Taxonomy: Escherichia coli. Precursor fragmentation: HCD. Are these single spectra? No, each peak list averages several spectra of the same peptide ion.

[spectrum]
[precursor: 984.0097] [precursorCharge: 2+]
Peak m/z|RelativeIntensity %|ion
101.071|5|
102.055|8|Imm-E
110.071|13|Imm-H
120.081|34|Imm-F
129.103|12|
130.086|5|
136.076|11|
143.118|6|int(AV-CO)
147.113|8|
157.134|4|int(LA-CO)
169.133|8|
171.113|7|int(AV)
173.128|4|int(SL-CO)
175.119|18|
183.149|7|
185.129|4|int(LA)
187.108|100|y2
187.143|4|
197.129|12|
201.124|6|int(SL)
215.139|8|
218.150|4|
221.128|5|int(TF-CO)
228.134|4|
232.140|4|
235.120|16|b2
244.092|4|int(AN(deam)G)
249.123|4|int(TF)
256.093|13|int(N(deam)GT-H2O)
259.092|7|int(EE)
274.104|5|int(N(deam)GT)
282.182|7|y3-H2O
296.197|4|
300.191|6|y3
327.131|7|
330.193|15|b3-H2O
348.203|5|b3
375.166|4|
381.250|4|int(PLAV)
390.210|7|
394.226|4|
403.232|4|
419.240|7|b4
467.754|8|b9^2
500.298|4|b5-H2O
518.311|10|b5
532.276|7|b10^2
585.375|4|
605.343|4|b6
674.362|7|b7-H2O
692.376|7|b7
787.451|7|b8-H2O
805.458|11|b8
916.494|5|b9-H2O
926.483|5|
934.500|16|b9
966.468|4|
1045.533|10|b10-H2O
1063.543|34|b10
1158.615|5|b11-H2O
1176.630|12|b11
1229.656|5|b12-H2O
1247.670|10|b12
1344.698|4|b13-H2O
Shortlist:
#1 HPLAVSSLEELAN(deam)GTFLPA (prob. 99%)
Chemical formula: C89H139N21O29; Cleavages seen: 13 of 18; Protein's organism: Escherichia coli